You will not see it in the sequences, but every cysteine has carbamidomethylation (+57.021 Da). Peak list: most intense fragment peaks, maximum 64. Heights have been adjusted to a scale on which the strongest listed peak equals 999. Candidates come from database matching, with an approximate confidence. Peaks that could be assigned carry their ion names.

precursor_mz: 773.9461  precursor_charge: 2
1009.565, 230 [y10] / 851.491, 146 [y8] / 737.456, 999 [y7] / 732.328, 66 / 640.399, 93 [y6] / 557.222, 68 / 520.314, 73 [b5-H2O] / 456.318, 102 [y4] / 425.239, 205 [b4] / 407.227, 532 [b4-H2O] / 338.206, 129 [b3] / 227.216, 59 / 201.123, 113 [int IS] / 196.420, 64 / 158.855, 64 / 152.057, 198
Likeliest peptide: [Gln->pyro-Glu]-QIISISANPPSPVIK
Confidence: 0.99
Other possibilities: none
Calculated monoisotopic mass: 1545.8766 Da
Precursor mass error: +0.6 ppm
Cleavages seen: 7 of 14
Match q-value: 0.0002
Protein's organism: Caenorhabditis elegans
Neutral mass: 1545.878 Da
Stretches of unproven order: Q1-I3, S6-A7, P10-S11, P12-K15

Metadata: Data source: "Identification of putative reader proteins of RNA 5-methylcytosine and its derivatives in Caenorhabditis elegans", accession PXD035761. Sample: Caenorhabditis elegans. Conditions of this sample: material: whole worm lysate, RNA bait pulldown; time: gravid adult; medium: NGM plates with E. coli HB101. Digestion of the proteins employed trypsin. Mass spectrometer used: Q Exactive. Fragment peaks have been charge-reduced to 1+ wherever their charge could be determined.